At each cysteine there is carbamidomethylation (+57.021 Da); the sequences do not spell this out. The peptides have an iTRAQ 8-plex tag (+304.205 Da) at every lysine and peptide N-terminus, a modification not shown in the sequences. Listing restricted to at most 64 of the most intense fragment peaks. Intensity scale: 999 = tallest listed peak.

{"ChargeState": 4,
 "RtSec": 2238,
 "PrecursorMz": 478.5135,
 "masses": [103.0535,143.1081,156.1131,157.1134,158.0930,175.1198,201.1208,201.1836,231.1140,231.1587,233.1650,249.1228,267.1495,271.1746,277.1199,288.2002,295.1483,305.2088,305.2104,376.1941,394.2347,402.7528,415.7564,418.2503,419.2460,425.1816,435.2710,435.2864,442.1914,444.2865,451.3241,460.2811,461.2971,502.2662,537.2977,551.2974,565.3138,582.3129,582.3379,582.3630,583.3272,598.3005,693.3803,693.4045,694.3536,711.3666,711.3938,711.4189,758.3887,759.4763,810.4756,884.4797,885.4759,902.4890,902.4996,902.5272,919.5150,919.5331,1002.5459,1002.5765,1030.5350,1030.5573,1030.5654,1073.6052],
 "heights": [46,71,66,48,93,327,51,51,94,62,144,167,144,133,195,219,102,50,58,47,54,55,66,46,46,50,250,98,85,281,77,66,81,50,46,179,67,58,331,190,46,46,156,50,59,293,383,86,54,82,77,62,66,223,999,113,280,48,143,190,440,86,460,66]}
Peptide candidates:
1. RPQTDQAVEFFIR, 0.99
Molecular formula: C79[13C]7H135N24[15N]O24 | Share of listed intensity explained: 46% | Source protein: Arf-GAP domain-containing protein (SMAP1, A0ABI7XU89) | Position in protein: 108-120 | Taxon: Felis catus | Precursor neutral mass: 1910.025 Da | Residues the ladder does not order: P2-T4
Peak identities: y1 (175.1198), y2 (288.2002), y3 (435.2710), y4 (582.3379), y5 (711.3938), b1^2 (231.1587), b4^2 (394.2347), b5 (902.4996), b6 (1030.5573), b7^2 (551.2974), y1-NH3 (158.0930), y2-NH3 (271.1746), y3-NH3 (418.2503), y4-NH3 (565.3138), y5-H2O (693.3803), y5-NH3 (694.3536), b5-H2O (884.4797), b5-NH3 (885.4759), EF-CO internal (249.1228), EF internal (277.1199), PQTD internal (442.1914), whole tag (305.2104)

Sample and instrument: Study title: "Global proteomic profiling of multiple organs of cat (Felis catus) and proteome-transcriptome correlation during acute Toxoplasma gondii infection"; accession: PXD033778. The sample material stems from Felis catus. Sample conditions: time: 7 days post-infection. The digest was prepared with trypsin. Instrument for these spectra: TripleTOF 5600.